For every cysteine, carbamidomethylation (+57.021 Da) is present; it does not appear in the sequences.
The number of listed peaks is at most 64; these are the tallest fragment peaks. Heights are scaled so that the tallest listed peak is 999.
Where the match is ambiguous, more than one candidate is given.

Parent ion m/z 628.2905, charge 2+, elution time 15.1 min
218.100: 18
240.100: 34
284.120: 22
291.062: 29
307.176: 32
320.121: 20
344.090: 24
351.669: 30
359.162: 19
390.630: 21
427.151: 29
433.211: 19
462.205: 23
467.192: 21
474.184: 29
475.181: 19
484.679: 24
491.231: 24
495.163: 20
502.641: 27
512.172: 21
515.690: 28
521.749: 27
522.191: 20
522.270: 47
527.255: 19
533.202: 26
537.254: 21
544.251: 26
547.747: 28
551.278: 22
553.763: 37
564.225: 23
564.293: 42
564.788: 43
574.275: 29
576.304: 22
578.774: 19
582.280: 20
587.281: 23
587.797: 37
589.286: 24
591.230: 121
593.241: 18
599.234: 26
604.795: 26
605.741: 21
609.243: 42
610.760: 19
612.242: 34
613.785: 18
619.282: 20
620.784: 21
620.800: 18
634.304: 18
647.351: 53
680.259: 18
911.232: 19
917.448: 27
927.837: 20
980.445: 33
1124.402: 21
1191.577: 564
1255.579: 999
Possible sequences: {"M[+15.9949]KGEM[+15.9949]ASGGVTR": 0.90}
Formula: C48H86N16O19S2 | Theoretical neutral mass: 1254.5697 Da | Precursor mass error: -2.6 ppm | Matched intensity: 40% | Backbone bonds with an ion: 4 of 11 | Protein: DNA mismatch repair protein MutL (mutL, B8H173) | Taxon: Caulobacter vibrioides | Neutral mass: 1254.566 Da
Fragment matches:
218.100: 18 = ?
240.100: 34 = ?
284.120: 22 = ?
291.062: 29 = ?
307.176: 32 = ?
320.121: 20 = ?
344.090: 24 = ?
351.669: 30 = ?
359.162: 19 = ?
390.630: 21 = ?
427.151: 29 = ?
433.211: 19 = ?
462.205: 23 = b4+
467.192: 21 = ?
474.184: 29 = ?
475.181: 19 = ?
484.679: 24 = ?
491.231: 24 = ?
495.163: 20 = ?
502.641: 27 = ?
512.172: 21 = ?
515.690: 28 = ?
521.749: 27 = ?
522.191: 20 = ?
522.270: 47 = ?
527.255: 19 = ?
533.202: 26 = ?
537.254: 21 = ?
544.251: 26 = ?
547.747: 28 = ?
551.278: 22 = ?
553.763: 37 = ?
564.225: 23 = ?
564.293: 42 = ?
564.788: 43 = ?
574.275: 29 = ?
576.304: 22 = y6+
578.774: 19 = ?
582.280: 20 = ?
587.281: 23 = ?
587.797: 37 = ?
589.286: 24 = ?
591.230: 121 = b5-H2O+
593.241: 18 = ?
599.234: 26 = ?
604.795: 26 = ?
605.741: 21 = ?
609.243: 42 = b5+
610.760: 19 = ?
612.242: 34 = ?
613.785: 18 = ?
619.282: 20 = prec-H2O++
620.784: 21 = ?
620.800: 18 = ?
634.304: 18 = ?
647.351: 53 = y7+
680.259: 18 = ?
911.232: 19 = ?
917.448: 27 = ?
927.837: 20 = ?
980.445: 33 = y10+
1124.402: 21 = ?
1191.577: 564 = ?
1255.579: 999 = prec+

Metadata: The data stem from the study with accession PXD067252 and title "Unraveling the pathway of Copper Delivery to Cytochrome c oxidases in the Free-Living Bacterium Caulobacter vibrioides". Sample organism: Caulobacter vibrioides NA1000. Recorded for this sample: strain: NA1000; material: whole cells. The digesting enzyme was trypsin. The instrument was timsTOF Pro.